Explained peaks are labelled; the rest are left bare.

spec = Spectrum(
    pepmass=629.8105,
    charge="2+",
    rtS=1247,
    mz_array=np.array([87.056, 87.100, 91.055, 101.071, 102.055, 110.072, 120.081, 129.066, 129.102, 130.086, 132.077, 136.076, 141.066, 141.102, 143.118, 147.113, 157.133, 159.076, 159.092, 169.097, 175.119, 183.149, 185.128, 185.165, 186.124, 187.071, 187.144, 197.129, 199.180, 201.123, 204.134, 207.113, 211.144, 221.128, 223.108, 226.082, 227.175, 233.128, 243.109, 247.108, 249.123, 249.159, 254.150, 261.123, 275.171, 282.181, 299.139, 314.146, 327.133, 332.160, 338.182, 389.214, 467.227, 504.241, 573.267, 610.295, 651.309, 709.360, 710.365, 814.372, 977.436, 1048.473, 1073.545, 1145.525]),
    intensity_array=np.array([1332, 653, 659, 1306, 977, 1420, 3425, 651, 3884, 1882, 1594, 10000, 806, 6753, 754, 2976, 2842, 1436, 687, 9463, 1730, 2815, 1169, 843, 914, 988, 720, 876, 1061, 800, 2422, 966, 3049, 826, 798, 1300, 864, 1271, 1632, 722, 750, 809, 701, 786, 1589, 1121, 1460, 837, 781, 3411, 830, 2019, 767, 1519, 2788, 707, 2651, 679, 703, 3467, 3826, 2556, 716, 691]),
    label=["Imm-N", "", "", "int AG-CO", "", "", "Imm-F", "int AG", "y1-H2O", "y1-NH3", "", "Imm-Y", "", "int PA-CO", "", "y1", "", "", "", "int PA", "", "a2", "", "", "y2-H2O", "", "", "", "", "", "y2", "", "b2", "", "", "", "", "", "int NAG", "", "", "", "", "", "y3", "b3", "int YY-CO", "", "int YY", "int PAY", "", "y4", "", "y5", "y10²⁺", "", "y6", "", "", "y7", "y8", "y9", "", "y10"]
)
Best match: IPAYYFDNAGK
Chance of being right: 0.99
Error: +2.7 ppm
Cleavages seen: 10 of 10
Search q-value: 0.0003
Order not fixed by the main ion series: none

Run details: Peptides were produced with trypsin as the protease. Spectra were recorded on Q Exactive using HCD fragmentation.